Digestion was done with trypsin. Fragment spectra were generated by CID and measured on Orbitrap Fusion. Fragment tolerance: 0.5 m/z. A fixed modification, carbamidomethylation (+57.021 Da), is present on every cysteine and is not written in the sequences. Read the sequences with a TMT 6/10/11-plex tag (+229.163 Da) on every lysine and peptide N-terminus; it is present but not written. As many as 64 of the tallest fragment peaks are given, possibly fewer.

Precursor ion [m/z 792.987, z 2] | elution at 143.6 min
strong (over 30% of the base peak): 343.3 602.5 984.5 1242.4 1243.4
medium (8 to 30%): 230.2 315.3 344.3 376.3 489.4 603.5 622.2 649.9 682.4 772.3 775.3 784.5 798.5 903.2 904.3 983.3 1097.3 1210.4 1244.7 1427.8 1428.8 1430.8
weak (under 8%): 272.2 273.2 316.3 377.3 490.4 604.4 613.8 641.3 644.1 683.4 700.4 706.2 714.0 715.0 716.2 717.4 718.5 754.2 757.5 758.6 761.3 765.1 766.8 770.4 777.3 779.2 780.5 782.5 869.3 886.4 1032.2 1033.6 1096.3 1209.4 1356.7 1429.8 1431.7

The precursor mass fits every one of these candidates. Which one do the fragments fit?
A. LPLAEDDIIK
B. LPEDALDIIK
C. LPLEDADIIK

C fits best. Matches (b and y ions) = 11 for A, 10 for B and 13 for C.

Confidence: confident
Ions assigned:
y1: 376.3
y2: 489.4
y3: 602.5
y4: 717.4
y9++: 622.2
b1: 343.3
b4: 682.4
a1: 315.3
y1 M+1: 377.3